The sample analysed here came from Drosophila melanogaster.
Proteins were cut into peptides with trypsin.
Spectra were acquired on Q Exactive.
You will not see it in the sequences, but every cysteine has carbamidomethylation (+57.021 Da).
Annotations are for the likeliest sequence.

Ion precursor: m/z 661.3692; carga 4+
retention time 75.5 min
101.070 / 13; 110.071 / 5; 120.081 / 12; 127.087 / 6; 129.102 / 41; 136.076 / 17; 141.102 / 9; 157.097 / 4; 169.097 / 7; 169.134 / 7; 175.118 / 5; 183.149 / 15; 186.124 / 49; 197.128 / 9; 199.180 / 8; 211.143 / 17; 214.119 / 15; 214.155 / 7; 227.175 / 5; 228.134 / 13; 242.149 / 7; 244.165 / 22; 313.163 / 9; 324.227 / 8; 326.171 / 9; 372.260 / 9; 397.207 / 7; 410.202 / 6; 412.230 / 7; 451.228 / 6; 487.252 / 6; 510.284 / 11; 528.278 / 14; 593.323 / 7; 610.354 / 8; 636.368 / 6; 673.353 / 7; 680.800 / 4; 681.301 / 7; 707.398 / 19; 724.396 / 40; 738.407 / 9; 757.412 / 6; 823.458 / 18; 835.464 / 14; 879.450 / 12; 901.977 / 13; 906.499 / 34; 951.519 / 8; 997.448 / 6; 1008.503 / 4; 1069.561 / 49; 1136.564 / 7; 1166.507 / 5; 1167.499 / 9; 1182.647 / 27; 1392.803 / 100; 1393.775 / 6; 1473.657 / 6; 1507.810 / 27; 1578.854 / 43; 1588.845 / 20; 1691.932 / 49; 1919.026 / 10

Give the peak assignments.
y(12) 1392.803
a(2) 186.124
y(9) 1069.561
y(15) 1691.932
y(14) 1578.854
y(1)-H2O 129.102
b(7) 724.396
y(8) 906.499
y(13) 1507.810
y(10) 1182.647
y(2) 244.165
y(6) 707.398
b(8) 823.458
imm. Y 136.076
int(PL) 211.143
b(2) 214.119
int(PL-CO) 183.149
b(5) 528.278
y(7) 835.464
y(16)-NH3²⁺ 901.977
imm. Q 101.070
int(VQ) 228.134
y(17) 1919.026
int(AP-CO) 141.102
b(6)²⁺ 313.163
int(PV) 197.128
int(DPL) 326.171
y(3) 372.260
b(9) 951.519
int(PLL) 324.227
int(LL-CO) 199.180
int(QL) 242.149
int(PV-CO) 169.134
int(AP) 169.097
b(8)²⁺ 412.230
int(LADP) 397.207
int(QL-CO) 214.155
y(5) 636.368
int(LL) 227.175

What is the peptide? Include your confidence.
NVDKAPVVQLADPLLYAQATYKPK
Probability: 99%
Could also be: none

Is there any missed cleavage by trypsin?
1 missed: after K4.